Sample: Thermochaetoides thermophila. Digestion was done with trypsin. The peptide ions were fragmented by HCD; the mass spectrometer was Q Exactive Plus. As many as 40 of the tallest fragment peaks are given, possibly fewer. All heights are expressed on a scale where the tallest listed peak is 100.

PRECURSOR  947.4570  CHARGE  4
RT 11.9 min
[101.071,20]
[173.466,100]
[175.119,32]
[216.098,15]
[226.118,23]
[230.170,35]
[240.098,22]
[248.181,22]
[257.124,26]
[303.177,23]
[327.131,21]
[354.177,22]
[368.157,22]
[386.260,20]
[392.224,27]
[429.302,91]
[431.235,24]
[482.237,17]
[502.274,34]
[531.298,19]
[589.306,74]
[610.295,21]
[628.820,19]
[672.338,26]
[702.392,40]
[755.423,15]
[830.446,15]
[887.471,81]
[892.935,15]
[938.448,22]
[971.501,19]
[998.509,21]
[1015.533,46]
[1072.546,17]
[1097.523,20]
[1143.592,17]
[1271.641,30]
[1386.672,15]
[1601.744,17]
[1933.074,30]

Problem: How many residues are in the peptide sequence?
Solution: Residue count: 32.

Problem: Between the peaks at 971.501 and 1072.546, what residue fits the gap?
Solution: The interval measures 101.045 and matches threonine (T), residue mass 101.048.

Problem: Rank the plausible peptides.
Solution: AK(+229.16)PNDSETTTSSQPQQQQSQDQQQGQLSAQQR - 99%

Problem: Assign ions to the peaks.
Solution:
101.071,Q immonium
175.119,y1
216.098,int. SQ
226.118,int. QP
230.170,tag ion
257.124,int. QQ
303.177,y2
327.131,int. PND
354.177,int. QPQ
429.302,b2
431.235,y3
482.237,int. QPQQ
502.274,y4
589.306,y5
610.295,int. PQQQQ
628.820,b10-H2O 2+
672.338,b11-H2O 2+
702.392,y6
755.423,b5
830.446,y7
887.471,y8
892.935,b15-NH3 2+
971.501,b7
998.509,y9-NH3
1015.533,y9
1072.546,b8
1097.523,y19-NH3 2+
1143.592,y10
1271.641,y11
1386.672,y12
1601.744,y14

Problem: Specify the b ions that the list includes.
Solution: b2, b5, b7 and b8.

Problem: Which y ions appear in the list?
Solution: y1, y2, y3, y4, y5, y6, y7, y8, y9, y10, y11, y12 and y14.

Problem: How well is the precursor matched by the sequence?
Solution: The error is -0.4 ppm relative to the theoretical m/z of 947.4574.

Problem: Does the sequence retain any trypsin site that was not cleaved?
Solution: No site was missed.